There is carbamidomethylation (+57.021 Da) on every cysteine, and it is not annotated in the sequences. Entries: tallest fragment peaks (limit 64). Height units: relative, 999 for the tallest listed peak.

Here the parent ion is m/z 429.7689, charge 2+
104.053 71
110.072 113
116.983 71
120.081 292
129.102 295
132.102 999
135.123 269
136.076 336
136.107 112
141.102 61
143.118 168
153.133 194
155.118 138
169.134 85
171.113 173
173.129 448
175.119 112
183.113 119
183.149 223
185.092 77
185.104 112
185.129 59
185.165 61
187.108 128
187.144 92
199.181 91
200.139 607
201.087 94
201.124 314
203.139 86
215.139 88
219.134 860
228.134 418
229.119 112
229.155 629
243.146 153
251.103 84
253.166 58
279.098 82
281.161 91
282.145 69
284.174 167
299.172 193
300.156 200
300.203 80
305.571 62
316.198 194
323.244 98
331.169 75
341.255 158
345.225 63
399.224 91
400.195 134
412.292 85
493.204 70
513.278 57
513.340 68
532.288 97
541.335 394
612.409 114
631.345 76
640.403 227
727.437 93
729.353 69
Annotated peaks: 132.102 = y1, 219.134 = y2, 341.255 = b3, 412.292 = b4, 541.335 = b5, 640.403 = b6, 727.437 = b7, 201.124 = y2-H2O, 323.244 = b3-H2O, 513.340 = a5, 612.409 = a6, 282.145 = internal VAE-H2O, 300.156 = internal VAE, 399.224 = internal VAEV
Putative peptide: KLVAEVSL, probability 98%
Molecular formula: C39H71N9O12 | Calculated mass: 857.5222 Da | Intensity explained: 33% | Protein's organism: Mus musculus | Observed mass: 857.523 Da | Termini: one end was not made by the enzyme | Order not fixed by the main ion series: K1-V3

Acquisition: Organism of origin: Mus musculus. Conditions of this sample: treatment: pulsed SILAC heavy lysine diet. The protease here was trypsin. The data were collected using HCD fragmentation.